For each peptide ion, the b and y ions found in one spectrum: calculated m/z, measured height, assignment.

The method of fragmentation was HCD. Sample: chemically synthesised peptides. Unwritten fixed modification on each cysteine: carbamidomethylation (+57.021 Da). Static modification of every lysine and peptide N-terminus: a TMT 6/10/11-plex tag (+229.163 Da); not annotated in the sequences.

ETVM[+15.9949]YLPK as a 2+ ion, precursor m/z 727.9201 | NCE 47
473.328, 100 y2
359.213, 58 b1
460.260, 57 b2
559.329, 40 b3
376.276, 25 y1
586.413, 7 y3
706.364, 6 b4
749.476, 2 y4

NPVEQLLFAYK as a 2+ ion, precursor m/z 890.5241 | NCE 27
344.213, 100 b1
757.445, 37 y4
539.339, 35 y2
376.276, 34 y1
610.376, 31 y3
870.529, 30 y5
1436.835, 27 y10
910.520, 25 b6
1023.604, 24 b7
669.377, 20 b4
540.334, 19 b3
718.921, 16 y10++
797.435, 16 b5
1170.672, 15 b8
1241.709, 15 b9
1111.671, 14 y7
983.613, 12 y6
1240.714, 7 y8
1404.772, 6 b10
670.395, 4 y9++
441.266, 3 b2

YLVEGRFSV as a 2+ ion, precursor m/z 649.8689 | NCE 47
393.234, 100 b1
506.318, 99 b2
605.386, 55 b3
565.309, 29 y5
734.429, 26 b4
205.118, 24 y2
694.352, 14 y6
791.450, 12 b5
118.086, 9 y1
474.279, 8 b6++
793.420, 8 y7
906.504, 8 y8
508.288, 5 y4
591.329, 2 b8++

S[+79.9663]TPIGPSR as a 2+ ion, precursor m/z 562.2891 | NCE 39
175.119, 100 y1
626.362, 71 y6
727.410, 36 y7
416.225, 34 y4
397.169, 33 b1
359.204, 19 y3
765.375, 18 b5
708.353, 16 b4
529.309, 9 y5
262.151, 7 y2
498.216, 6 b2
313.685, 5 y6++
949.459, 4 b7

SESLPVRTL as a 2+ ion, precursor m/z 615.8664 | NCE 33
646.361, 100 b4
499.795, 90 b7++
446.245, 32 b2
550.319, 27 b8++
533.277, 26 b3
585.372, 24 y5
785.488, 22 y7
233.150, 21 y2
842.482, 18 b6
317.202, 17 b1
914.531, 9 y8
698.456, 6 y6
389.251, 5 y3
132.102, 3 y1
743.414, 3 b5

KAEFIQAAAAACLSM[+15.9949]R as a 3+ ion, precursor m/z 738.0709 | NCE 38
588.363, 100 b6++
394.258, 90 b3++
467.792, 86 b4++
623.882, 57 b7++
524.334, 53 b5++
659.400, 41 b8++
694.919, 24 b9++
730.437, 16 b10++
175.119, 14 y1
787.508, 10 b3
934.576, 10 b4
329.736, 6 b2++
587.428, 6 b1
1047.660, 6 b5
294.218, 5 b1++
765.956, 5 b11++
753.338, 4 y6
409.186, 3 y3
658.465, 3 b2
824.375, 3 y7
895.412, 3 y8
966.450, 3 y9
1037.487, 3 y10
522.270, 2 y4
682.301, 2 y5
1175.719, 2 b6
1246.756, 1 b7

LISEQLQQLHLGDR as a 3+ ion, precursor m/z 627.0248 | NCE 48
343.254, 100 b1
456.338, 78 b2
672.413, 65 b4
543.370, 60 b3
800.472, 50 b5
175.119, 44 y1
460.251, 20 y4
597.310, 18 y5
347.167, 13 y3
838.453, 9 y7
710.394, 8 y6
913.556, 8 b6
299.159, 5 y5++
966.512, 4 y8
1041.614, 2 b7
1079.596, 1 y9

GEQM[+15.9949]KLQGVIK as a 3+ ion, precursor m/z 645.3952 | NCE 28
581.339, 100 b6++
376.276, 88 y1
489.360, 83 y2
622.429, 59 y7++
723.413, 58 b9++
416.234, 52 b2
773.508, 52 y5
524.797, 44 b5++
673.879, 42 b8++
759.976, 36 y9++
588.428, 27 y3
779.955, 27 b10++
886.592, 23 y6
544.293, 16 b3
695.946, 11 y8++
287.192, 8 b1

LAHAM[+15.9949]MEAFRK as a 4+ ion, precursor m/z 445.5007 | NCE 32
414.291, 100 b2
276.179, 94 b3++
505.786, 54 y6++
311.697, 25 b4++
614.823, 25 y8++
551.350, 23 b3
579.304, 22 y7++
375.745, 21 y4++
385.215, 18 b5++
343.254, 14 b1
440.266, 14 y5++
515.257, 9 b7++
455.904, 6 y9+++
550.775, 6 b8++
622.387, 4 b4
450.735, 3 b6++
468.576, 3 b10+++
410.217, 2 y8+++
479.583, 2 y10+++
683.352, 1 y9++
718.871, 1 y10++

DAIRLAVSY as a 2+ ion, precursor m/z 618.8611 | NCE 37
892.525, 100 y8
528.324, 39 b8++
435.274, 36 b6++
269.113, 35 y2
343.213, 33 b4++
484.808, 29 b7++
529.318, 29 b3
182.081, 28 y1
345.197, 28 b1
416.234, 28 b2
399.755, 11 b5++
869.541, 11 b6
821.488, 9 y7
708.404, 8 y6
685.419, 5 b4
968.609, 5 b7
798.503, 3 b5

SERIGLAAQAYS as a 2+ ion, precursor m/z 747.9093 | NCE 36
578.338, 100 b9++
613.856, 56 b10++
695.388, 20 b11++
514.309, 15 b8++
269.113, 11 y2
478.790, 8 b7++
1027.610, 7 b8
1155.668, 7 b9
1226.705, 6 b10
443.271, 4 b6++
446.245, 4 b2
956.573, 3 b7
317.202, 2 b1
602.346, 2 b3
885.536, 2 b6
1049.574, 2 y10
1178.616, 1 y11

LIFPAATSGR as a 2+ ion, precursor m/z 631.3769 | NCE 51
343.254, 100 b1
456.338, 57 b2
603.407, 49 b3
175.119, 31 y1
659.347, 12 y7
232.140, 9 y2
319.172, 9 y3
491.257, 5 y5
771.497, 5 b5
420.220, 4 y4
562.294, 4 y6
806.416, 3 y8
700.460, 2 b4
919.500, 2 y9
246.132, 1 y5++
460.253, 1 y9++

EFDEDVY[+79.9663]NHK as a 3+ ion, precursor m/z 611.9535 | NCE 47
376.276, 100 y1
865.378, 88 b5
621.308, 69 b3
359.213, 44 b1
513.335, 26 y2
750.351, 23 b4
257.171, 22 y2++
506.281, 16 b2
627.378, 10 y3
964.446, 7 b6
314.192, 4 y3++
870.407, 4 y4
435.707, 3 y4++